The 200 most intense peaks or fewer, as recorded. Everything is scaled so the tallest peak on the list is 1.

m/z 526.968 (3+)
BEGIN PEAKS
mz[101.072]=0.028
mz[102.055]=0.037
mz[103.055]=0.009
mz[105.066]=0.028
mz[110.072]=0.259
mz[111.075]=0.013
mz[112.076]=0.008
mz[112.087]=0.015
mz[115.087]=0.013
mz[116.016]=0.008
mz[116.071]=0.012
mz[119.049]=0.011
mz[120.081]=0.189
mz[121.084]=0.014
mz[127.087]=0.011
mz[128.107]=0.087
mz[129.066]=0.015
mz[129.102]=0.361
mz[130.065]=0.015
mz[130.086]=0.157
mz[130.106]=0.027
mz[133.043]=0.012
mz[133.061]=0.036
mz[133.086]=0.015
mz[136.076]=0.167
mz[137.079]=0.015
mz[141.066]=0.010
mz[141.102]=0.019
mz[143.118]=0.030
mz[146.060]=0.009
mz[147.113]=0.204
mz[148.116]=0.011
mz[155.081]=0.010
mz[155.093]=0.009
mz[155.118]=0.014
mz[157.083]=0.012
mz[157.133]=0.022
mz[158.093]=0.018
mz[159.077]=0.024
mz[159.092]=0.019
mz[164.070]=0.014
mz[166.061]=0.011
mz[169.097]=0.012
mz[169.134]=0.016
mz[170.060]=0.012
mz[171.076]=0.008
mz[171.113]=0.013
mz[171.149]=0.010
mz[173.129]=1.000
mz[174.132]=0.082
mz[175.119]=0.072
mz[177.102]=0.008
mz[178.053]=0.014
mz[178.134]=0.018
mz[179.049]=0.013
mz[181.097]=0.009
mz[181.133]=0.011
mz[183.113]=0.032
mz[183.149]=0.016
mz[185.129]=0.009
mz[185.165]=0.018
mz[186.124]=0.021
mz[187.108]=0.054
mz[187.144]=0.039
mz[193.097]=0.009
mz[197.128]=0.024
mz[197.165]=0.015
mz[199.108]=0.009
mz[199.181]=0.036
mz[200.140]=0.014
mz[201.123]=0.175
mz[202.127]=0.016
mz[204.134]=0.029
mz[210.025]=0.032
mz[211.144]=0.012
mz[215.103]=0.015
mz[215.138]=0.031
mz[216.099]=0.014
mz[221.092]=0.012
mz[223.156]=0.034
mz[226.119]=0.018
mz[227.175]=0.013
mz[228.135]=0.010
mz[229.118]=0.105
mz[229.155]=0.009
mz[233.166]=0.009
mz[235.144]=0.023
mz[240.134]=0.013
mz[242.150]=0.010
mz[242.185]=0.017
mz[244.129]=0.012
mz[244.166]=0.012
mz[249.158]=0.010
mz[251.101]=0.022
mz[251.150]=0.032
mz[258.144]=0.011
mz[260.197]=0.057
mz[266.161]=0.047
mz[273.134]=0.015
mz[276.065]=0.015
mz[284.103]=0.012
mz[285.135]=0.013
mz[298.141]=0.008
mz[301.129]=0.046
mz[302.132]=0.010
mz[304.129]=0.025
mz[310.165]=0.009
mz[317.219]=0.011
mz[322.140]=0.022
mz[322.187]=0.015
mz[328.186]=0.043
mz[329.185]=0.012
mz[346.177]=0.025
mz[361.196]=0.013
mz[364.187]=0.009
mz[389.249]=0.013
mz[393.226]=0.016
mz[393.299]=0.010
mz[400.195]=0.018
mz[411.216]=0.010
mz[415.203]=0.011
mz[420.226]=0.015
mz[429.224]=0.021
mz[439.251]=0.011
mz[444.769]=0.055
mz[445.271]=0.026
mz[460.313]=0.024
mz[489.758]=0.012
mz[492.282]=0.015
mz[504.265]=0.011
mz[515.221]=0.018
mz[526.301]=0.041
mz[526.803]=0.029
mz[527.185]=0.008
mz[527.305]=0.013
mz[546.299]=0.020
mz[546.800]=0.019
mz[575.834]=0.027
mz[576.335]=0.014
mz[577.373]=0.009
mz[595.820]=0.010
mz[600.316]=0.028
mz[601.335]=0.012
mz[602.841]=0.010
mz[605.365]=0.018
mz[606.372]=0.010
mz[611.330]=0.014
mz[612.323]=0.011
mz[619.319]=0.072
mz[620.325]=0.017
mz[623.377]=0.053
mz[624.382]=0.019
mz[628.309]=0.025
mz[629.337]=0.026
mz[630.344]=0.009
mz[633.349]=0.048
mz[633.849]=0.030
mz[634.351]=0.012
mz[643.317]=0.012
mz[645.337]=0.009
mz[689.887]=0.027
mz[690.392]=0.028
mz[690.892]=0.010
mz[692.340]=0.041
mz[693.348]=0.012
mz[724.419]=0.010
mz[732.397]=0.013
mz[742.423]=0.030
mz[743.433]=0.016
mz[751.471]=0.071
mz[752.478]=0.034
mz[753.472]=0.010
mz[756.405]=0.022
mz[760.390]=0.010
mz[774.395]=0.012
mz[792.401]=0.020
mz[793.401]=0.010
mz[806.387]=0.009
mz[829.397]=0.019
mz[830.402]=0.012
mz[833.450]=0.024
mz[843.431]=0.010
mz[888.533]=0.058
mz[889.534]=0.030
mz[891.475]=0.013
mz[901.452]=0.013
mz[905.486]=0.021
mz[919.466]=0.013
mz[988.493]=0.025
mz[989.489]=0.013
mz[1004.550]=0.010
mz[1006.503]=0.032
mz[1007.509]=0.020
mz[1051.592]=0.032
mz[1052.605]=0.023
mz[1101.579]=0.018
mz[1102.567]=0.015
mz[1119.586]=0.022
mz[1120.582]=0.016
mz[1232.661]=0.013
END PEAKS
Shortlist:
  SIIDVYHKYSLIK | 99%
Modified residues: none | Chemical formula: C75H119N17O20 | Calculated mass: 1577.8817 Da | Cleavages seen: 11 of 12 | Protein match: Protein S100-A8 (S100A8, P05109) | Protein positions: 11-23 | Organism: Homo sapiens
What each peak is:
m/z 147.113: y1+
m/z 260.197: y2+
m/z 187.144: y3++
m/z 460.313: y4+
m/z 623.377: y5+
m/z 751.471: y6+
m/z 888.533: y7+
m/z 444.769: y7++
m/z 1051.592: y8+
m/z 575.834: y9++
m/z 633.349: y10++
m/z 689.887: y11++
m/z 201.123: b2+
m/z 1119.586: b9+
m/z 129.102: y1-H2O+
m/z 130.086: y1-NH3+
m/z 242.185: y2-H2O+
m/z 605.365: y5-H2O+
m/z 183.113: b2-H2O+
m/z 1101.579: b9-H2O+
m/z 1102.567: b9-NH3+
m/z 173.129: a2+
m/z 187.108: internal-DV-CO
m/z 199.181: internal-II-CO
m/z 215.103: internal-DV
m/z 227.175: internal-II
m/z 229.118: internal-ID
m/z 251.101: internal-YS
m/z 266.161: internal-HK
m/z 273.134: internal-YH-CO
m/z 301.129: internal-YH
m/z 328.186: internal-IDV
m/z 346.177: internal-YSL-H2O
m/z 364.187: internal-YSL
m/z 400.195: internal-VYH
m/z 429.224: internal-YHK
m/z 492.282: internal-KYSL
m/z 515.221: internal-DVYH
m/z 110.072: imm(H)
m/z 136.076: imm(Y)
m/z 111.075: imm(H) 13C
m/z 130.106: y1-H2O+ 13C
m/z 137.079: imm(Y) 13C
m/z 148.116: y1+ 13C
m/z 174.132: a2+ 13C
m/z 202.127: b2+ 13C
m/z 302.132: internal-YH 13C
m/z 445.271: y7++ 13C
m/z 576.335: y9++ 13C
m/z 606.372: y5-H2O+ 13C
m/z 624.382: y5+ 13C
m/z 633.849: y10++ 13C
m/z 634.351: y10++ 13C2
m/z 690.392: y11++ 13C
m/z 690.892: y11++ 13C2
m/z 752.478: y6+ 13C
m/z 889.534: y7+ 13C
m/z 1120.582: b9+ 13C

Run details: The sample material stems from Homo sapiens. Experimental condition: material: peripheral blood mononuclear cells; treatment: untreated control; extract: cytoplasmic proteins; method: LC-MS/MS, Q Exactive. Fragmentation | HCD.